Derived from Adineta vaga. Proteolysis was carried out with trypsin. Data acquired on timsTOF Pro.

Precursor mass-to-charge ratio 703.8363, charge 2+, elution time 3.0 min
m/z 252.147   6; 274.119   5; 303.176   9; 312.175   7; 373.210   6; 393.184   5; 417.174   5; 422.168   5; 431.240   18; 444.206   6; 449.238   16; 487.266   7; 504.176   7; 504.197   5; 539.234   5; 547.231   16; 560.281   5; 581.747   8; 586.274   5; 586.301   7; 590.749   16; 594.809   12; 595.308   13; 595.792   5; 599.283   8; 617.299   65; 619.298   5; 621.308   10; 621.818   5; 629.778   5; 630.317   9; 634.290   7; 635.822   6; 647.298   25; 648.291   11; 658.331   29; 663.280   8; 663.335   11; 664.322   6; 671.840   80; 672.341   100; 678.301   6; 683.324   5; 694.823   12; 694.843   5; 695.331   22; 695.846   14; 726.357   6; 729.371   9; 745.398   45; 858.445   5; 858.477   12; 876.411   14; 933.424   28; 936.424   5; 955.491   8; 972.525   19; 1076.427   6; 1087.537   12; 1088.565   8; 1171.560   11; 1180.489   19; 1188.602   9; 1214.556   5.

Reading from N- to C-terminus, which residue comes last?
R, that is, arginine.

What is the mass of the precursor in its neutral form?
1405.658 Da, where the mass equals 2 times (m/z − 1.00728).

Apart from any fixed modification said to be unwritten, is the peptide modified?
Yes. On the peptide: oxidation on M1.

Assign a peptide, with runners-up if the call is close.
- M[Oxidation]ATDNLKGEQQR, probability 99%

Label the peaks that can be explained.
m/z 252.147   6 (?); 274.119   5 (?); 303.176   9 (y2); 312.175   7 (?); 373.210   6 (?); 393.184   5 (?); 417.174   5 (?); 422.168   5 (?); 431.240   18 (y3); 444.206   6 (?); 449.238   16 (?); 487.266   7 (?); 504.176   7 (?); 504.197   5 (?); 539.234   5 (?); 547.231   16 (?); 560.281   5 (y4); 581.747   8 (?); 586.274   5 (?); 586.301   7 (?); 590.749   16 (?); 594.809   12 (y10^2+); 595.308   13 (y10^2+ 13C); 595.792   5 (?); 599.283   8 (y5-H2O); 617.299   65 (y5); 619.298   5 (?); 621.308   10 (y11-H2O^2+); 621.818   5 (y11-NH3^2+); 629.778   5 (?); 630.317   9 (y11^2+); 634.290   7 (?); 635.822   6 (?); 647.298   25 (?); 648.291   11 (?); 658.331   29 (?); 663.280   8 (?); 663.335   11 (?); 664.322   6 (?); 671.840   80 (p-CH4SO^2+); 672.341   100 (p-CH4SO^2+ 13C); 678.301   6 (?); 683.324   5 (?); 694.823   12 (p-H2O^2+); 694.843   5 (?); 695.331   22 (p-NH3^2+); 695.846   14 (?); 726.357   6 (?); 729.371   9 (?); 745.398   45 (y6); 858.445   5 (?); 858.477   12 (y7); 876.411   14 (?); 933.424   28 (?); 936.424   5 (?); 955.491   8 (y8-NH3); 972.525   19 (y8); 1076.427   6 (?); 1087.537   12 (y9); 1088.565   8 (?); 1171.560   11 (y10-NH3); 1180.489   19 (?); 1188.602   9 (y10); 1214.556   5 (b11-H2O).

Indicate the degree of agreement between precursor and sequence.
The deviation from the calculated m/z of 703.8383 is -2.8 ppm.

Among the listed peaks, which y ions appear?
y2, y3, y4, y5, y6, y7, y8, y9, y10 and y11.

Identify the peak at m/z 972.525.
At m/z 972.525 the ion is y8, which denotes the last 8 residues (NLKGEQQR), charge 1+.